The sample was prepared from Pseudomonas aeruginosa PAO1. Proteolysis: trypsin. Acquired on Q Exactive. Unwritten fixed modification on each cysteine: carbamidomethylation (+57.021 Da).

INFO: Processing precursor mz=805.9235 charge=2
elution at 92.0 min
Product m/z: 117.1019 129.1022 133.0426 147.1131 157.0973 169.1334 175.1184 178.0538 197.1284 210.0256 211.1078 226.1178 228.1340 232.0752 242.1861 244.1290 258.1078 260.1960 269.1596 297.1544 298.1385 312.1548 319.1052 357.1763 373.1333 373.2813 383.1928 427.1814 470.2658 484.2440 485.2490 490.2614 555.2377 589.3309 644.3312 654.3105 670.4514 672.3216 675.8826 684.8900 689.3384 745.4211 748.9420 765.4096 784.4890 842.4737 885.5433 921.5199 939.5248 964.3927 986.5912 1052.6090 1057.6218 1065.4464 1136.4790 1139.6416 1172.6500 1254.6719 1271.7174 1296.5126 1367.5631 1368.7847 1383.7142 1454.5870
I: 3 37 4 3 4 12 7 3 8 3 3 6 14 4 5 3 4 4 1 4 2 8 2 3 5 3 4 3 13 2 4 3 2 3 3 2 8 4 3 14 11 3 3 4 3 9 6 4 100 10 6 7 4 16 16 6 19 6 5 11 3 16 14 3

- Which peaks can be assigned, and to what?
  {"175.12": "y_1 +R", "490.26": "y_4 +SLD", "589.33": "y_5 +V", "745.42": "y_7 +GV", "842.47": "y_8 +P", "939.52": "y_9 +P", "470.27": "y_9++", "1052.61": "y_10 +L", "1139.64": "y_11 +S", "1254.67": "y_12 +D", "1383.71": "y_13 +E", "228.13": "b_2 +VQ", "357.18": "b_3 +E", "672.32": "b_6 +DSL", "921.52": "y_9-H2O", "211.11": "b_2-NH3", "654.31": "b_6-H2O", "373.13": "int QED"}

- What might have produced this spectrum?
  VQEDSLPPGVVSLDR (0.99)
Looks chimeric with: GVSACATCDGFFYR (2+, m/z 805.84): b_2 157.10, b_3 244.13, y_3 485.25, y_5 689.34, y_7 964.39, y_8 1065.45, y_9 1136.48, y_10 1296.51, y_12 1454.59